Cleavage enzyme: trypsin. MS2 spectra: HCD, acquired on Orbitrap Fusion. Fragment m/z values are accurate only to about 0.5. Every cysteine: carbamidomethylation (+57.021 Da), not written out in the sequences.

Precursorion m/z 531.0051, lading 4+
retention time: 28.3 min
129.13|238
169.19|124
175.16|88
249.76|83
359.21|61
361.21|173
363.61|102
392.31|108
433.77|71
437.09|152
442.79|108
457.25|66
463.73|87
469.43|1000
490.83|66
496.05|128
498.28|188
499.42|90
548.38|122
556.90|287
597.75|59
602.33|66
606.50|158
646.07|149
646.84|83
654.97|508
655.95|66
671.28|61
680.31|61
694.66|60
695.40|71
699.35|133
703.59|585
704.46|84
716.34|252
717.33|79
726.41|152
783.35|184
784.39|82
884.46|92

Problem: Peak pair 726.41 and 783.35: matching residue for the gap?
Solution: The residue matching the gap of 56.94 is glycine (G), residue mass 57.02.

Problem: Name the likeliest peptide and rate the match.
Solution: MKVGEGNPPVNNTGPMHGER - near certain, 99%

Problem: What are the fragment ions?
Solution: 175.16 (y1), 361.21 (y3), 498.28 (y4), 249.76 (y4^2), 726.41 (y6), 363.61 (y6^2), 783.35 (y7), 392.31 (y7^2), 884.46 (y8), 442.79 (y8^2), 556.90 (y10^2), 606.50 (y11^2), 654.97 (y12^2), 437.09 (y12^3), 703.59 (y13^2), 469.43 (y13^3), 359.21 (b3), 602.33 (b6), 716.34 (b7), 646.07 (y12-H2O^2), 699.35 (b7-NH3), 717.33 (b7+i), 784.39 (y7+i)

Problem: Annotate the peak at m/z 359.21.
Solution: mz=359.21; ion=b3; description=the first 3 residues (MKV), charge 1+